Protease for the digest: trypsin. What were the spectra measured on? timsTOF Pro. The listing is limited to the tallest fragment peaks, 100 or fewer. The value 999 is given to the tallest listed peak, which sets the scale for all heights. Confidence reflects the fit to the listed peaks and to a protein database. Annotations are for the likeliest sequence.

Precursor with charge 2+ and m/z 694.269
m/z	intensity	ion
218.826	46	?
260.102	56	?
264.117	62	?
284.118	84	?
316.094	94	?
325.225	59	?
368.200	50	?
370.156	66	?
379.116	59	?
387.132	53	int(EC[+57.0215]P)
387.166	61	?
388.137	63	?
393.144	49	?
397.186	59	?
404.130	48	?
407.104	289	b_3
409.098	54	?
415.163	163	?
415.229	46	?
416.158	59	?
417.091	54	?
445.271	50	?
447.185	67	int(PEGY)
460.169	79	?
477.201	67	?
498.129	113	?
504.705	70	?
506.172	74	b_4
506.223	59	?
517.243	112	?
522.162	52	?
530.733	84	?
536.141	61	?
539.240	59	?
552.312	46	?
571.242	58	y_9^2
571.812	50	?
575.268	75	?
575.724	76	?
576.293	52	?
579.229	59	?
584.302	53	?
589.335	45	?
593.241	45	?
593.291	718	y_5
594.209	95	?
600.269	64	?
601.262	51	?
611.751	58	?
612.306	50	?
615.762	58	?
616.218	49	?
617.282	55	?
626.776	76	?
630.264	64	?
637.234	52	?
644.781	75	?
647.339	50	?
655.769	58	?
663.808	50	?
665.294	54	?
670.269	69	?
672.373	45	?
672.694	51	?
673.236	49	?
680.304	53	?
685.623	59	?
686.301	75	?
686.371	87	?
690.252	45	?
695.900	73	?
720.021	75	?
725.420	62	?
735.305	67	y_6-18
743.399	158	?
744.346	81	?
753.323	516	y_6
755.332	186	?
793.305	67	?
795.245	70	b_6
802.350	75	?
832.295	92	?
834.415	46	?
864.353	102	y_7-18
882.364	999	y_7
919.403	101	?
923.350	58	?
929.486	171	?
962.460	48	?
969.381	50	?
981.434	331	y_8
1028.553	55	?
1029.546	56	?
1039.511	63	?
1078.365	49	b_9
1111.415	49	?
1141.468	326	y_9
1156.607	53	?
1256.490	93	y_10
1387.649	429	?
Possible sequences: {"MDC[+57.0215]VEC[+57.0215]PEGYK": "99%"}
PTMs: carbamidomethylation on C3 and carbamidomethylation on C6; Chemical formula: C56H86N14O21S3; Share of listed intensity explained: 39%; Precursor neutral mass: 1386.523 Da; Residues whose order the peaks leave open: P7-G9, Y10-K11
Further peaks fit a co-eluting peptide: AC[+57.0215]QVWAAQTPQK, 2+, precursor 694.34. Ions: y_7 743.40, y_8 929.49, y_9 1028.55, y_10 1156.61